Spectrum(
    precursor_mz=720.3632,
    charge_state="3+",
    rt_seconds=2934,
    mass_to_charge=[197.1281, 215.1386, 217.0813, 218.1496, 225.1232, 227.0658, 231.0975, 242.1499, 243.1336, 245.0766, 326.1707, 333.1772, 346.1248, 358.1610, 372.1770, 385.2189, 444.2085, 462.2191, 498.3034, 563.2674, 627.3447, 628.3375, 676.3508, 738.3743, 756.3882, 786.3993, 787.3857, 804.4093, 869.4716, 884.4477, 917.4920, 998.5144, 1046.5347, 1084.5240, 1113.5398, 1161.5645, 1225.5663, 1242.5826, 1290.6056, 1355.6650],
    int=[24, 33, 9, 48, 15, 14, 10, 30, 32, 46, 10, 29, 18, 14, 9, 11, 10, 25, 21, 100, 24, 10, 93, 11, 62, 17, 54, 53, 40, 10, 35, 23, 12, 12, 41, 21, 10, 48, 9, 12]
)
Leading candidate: KQQIEELEDELQITEDAK 0.99
Error: +1.7 ppm
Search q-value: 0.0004
Precursor neutral mass: 2158.068 Da
Order not fixed by the main ion series: K1-Q3, A17-K18
Peak annotations: 218.1496 y2 | 333.1772 y3 | 462.2191 y4 | 563.2674 y5 | 676.3508 y6 | 804.4093 y7 | 917.4920 y8 | 1046.5347 y9 | 1161.5645 y10 | 1290.6056 y11 | 385.2189 b3 | 498.3034 b4 | 627.3447 b5 | 756.3882 b6 | 869.4716 b7 | 998.5144 b8 | 1113.5398 b9 | 1242.5826 b10 | 1355.6650 b11 | 444.2085 y4-H2O | 786.3993 y7-H2O | 787.3857 y7-NH3 | 738.3743 b6-H2O | 1225.5663 b10-NH3 | 197.1281 internal IT-H2O | 215.1386 internal IT | 217.0813 internal ED-CO | 225.1232 internal IE-H2O | 227.0658 internal ED-H2O | 231.0975 internal TE | 242.1499 internal QI | 243.1336 internal IE | 245.0766 internal ED | 346.1248 internal TED | 358.1610 internal LED | 372.1770 internal IEE

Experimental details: The proteins underwent trypsin digestion. The spectra were recorded on Orbitrap Fusion Lumos.